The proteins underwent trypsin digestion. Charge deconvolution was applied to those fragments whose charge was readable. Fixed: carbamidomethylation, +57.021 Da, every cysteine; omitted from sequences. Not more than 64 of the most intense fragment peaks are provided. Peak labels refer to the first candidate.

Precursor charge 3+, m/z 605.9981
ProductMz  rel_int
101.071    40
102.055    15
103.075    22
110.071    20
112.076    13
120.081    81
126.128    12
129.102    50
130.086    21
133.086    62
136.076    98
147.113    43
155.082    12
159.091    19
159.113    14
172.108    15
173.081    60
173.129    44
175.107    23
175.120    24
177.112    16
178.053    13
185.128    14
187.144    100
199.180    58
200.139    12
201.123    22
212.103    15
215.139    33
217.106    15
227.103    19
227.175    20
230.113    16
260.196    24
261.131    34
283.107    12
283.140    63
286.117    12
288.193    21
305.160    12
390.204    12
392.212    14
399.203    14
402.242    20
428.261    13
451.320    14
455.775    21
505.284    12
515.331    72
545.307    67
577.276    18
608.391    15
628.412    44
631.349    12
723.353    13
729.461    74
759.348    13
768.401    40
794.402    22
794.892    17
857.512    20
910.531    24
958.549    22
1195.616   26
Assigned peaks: [(101.071, "imm. Q"), (102.055, "imm. E"), (175.120, "y1"), (187.144, "a2"), (215.139, "b2"), (402.242, "y3"), (515.331, "y4"), (628.412, "y5"), (729.461, "y6"), (759.348, "b7"), (857.512, "y7")]
Rank 1: TIQTEDAVTQTIINLR
Match confidence: 99%
Modifications: none | Formula: C77H134N22O28 | Monoisotopic mass: 1814.9738 Da | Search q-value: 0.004 | Precursor neutral mass: 1814.972 Da | Order taken from the database: T1-I2, Q3-A7, V8-T9, N14-L15